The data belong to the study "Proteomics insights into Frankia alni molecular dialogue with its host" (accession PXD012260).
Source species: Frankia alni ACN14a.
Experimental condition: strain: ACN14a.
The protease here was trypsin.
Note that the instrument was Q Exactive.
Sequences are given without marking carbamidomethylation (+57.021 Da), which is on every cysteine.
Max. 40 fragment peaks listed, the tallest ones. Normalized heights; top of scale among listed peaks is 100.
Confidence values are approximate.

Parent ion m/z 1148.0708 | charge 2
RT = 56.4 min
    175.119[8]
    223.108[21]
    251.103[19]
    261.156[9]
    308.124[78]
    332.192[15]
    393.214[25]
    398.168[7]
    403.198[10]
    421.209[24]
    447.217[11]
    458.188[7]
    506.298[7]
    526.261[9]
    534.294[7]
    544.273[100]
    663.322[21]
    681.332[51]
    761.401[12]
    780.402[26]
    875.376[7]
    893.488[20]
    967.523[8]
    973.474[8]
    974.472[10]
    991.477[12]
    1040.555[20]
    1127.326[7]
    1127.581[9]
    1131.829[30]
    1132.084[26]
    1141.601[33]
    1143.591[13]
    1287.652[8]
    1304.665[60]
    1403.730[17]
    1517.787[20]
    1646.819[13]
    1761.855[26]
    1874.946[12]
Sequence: SYGLLDENVYTFIVHPDANK
Confidence: 99%
PTMs: none | Theoretical neutral mass: 2294.1219 Da | Precursor mass error: +2.2 ppm | Intensity explained: 85% | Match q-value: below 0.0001 | Protein: Large ribosomal subunit protein uL23 (rplW, Q0RRR9) | Protein's organism: Frankia alni | Observed mass: 2294.127 Da
Fragment matches:
261.16  y2
332.19  y3
447.22  y4
544.27  y5
681.33  y6
780.40  y7
893.49  y8
1040.56  y9
1141.60  y10
1304.67  y11
1403.73  y12
1517.79  y13
1646.82  y14
1761.86  y15
1874.95  y16
251.10  b2
308.12  b3
421.21  b4
534.29  b5
991.48  b9
526.26  y5-H2O
663.32  y6-H2O
1287.65  y11-NH3
403.20  b4-H2O
875.38  b8-NH3
973.47  b9-H2O
223.11  a2
393.21  a4
506.30  a5
398.17  int(PDAN)
458.19  int(DENV)